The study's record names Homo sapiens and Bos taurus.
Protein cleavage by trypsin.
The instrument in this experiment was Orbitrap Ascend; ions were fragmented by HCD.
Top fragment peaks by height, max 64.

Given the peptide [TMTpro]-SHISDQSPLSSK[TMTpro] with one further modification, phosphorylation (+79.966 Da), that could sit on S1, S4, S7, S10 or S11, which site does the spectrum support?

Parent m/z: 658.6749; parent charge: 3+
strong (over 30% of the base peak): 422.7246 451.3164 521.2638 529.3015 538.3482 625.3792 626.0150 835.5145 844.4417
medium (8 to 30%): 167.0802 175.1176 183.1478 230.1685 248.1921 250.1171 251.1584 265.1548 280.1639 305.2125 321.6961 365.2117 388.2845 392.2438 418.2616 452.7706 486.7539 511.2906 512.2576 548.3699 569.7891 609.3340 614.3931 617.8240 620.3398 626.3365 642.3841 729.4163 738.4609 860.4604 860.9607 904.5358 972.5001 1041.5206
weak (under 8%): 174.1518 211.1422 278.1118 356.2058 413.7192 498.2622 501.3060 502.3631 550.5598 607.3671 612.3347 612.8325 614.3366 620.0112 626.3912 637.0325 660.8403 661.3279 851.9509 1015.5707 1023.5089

b5(2+) at 422.7246, b5 at 844.4417 and b6 at 972.5001: consistent with S7, not with S4. ion(s): y3 at 625.3792, y4 at 738.4609 and y5 at 835.5145 | fits: S7 | does not fit: S10. The fragment evidence, y2 at 538.3482, y3 at 625.3792 and y5 at 835.5145, agrees with S7 but not with S11. The modified residue is S7: [TMTpro]-SHISDQS[Phospho]PLSSK[TMTpro].

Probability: 99%
Identified fragments:
183.1478,int. PL-28
211.1422,int. PL
265.1548,b2(2+)
305.2125,intact tag
321.6961,b3(2+)
356.2058,b4-18(2+)
365.2117,b4(2+)
392.2438,b1
413.7192,b5-18(2+)
418.2616,y5(2+)
422.7246,b5(2+)
451.3164,y1
452.7706,y6-98(2+)
486.7539,b6(2+)
501.3060,a2
511.2906,b2-18
521.2638,b7-98(2+)
529.3015,b2
538.3482,y2
569.7891,b8-98(2+)
607.3671,y3-18
614.3931,a3
617.8240,y9-98(2+)
625.3792,y3
626.0150,p-98(3+)
626.3365,b9-98(2+)
642.3841,b3
729.4163,b4
738.4609,y4
835.5145,y5
844.4417,b5
904.5358,y6-98
972.5001,b6
1041.5206,b7-98